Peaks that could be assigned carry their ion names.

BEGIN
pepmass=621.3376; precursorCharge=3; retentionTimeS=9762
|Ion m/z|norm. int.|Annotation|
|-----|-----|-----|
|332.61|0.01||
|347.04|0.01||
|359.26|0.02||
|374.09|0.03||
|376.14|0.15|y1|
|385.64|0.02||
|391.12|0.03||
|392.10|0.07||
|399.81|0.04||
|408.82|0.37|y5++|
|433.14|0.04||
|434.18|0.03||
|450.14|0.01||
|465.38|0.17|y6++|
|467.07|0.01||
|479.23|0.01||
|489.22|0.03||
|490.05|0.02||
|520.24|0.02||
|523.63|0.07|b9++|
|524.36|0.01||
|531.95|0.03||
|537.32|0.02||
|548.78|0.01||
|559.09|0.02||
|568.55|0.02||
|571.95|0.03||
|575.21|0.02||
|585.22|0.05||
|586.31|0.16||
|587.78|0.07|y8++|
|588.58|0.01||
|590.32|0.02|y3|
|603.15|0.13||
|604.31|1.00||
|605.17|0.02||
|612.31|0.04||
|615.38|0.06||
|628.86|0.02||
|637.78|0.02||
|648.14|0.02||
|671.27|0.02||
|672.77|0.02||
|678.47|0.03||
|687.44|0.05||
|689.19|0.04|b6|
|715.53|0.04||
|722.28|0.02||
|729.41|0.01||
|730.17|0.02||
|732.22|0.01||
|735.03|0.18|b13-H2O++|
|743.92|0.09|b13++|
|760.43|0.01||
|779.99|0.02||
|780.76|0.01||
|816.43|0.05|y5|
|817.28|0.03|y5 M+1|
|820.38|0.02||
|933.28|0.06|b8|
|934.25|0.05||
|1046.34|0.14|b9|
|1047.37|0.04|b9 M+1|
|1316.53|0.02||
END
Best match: MEEVEAMLLPETLK(+229.16)
Chance of being right: 90%
Modified residues: a TMT 6/10/11-plex tag on K14; Chemical formula: C79[13C]4H141N16[15N]O26S2; From protein: Alpha-1-antichymotrypsin (SERPINA3, P01011); Residues: 284-297; Measured neutral mass: 1860.991 Da; Order not fixed by the main ion series: M1-A6, M7-L8, P10-E11, T12-L13

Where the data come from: Material from Homo sapiens was analysed. For digestion, trypsin was used. The spectra come from Orbitrap Fusion, and fragmentation was by CID. MS2 resolution: low (0.5 m/z tolerance).